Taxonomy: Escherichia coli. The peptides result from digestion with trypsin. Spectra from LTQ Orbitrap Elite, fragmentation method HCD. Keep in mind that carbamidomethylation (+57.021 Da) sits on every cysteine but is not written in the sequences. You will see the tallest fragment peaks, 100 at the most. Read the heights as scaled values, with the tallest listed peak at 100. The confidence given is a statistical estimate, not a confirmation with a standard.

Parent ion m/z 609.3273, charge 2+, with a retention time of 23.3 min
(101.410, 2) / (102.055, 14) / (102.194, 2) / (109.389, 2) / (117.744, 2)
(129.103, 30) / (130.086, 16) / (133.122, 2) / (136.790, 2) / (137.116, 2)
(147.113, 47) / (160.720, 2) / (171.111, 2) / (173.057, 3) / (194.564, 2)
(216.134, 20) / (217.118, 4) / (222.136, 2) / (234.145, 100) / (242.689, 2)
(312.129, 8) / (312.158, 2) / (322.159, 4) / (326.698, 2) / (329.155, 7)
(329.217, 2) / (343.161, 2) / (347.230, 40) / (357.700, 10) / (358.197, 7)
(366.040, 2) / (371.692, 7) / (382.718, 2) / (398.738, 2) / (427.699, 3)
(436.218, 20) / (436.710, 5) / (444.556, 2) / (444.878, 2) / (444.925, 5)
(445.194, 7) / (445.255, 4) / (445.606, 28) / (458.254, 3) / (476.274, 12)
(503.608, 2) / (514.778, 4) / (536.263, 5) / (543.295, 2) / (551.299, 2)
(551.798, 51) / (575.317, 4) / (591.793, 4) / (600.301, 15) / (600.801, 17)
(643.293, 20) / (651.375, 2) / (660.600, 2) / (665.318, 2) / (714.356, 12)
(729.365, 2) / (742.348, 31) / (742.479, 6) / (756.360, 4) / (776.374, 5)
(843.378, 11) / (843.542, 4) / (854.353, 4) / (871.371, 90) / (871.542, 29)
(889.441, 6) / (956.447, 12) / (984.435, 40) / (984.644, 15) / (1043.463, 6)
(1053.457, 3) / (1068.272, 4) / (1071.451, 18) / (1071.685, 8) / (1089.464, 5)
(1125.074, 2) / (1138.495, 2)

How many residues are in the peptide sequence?
11 residues.

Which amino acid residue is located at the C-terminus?
The residue is lysine (K).

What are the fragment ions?
147.113 is y1 +K; 234.145 is y2 +S; 347.230 is y3 +L; 476.274 is y4 +E; 445.255 is y8++; 173.057 is b2 +DG; 329.155 is b3 +R; 322.159 is b6++ +ISN; 371.692 is b7++ +V; 436.218 is b8++ +E; 536.263 is b10++ +LS; 129.103 is y1-H2O; 130.086 is y1-NH3; 216.134 is y2-H2O; 217.118 is y2-NH3; 329.217 is y3-H2O; 458.254 is y4-H2O; 543.295 is y10-NH3++; 312.129 is b3-NH3; 427.699 is b8-NH3++; 600.801 is precursor-NH3++; 343.161 is int(NVE); 102.055 is Imm-E

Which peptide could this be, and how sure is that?
#1 DGRISNVELSK | firm

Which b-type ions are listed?
b2, b3, b6, b7, b8 and b10.

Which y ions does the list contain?
y1, y2, y3, y4 and y8.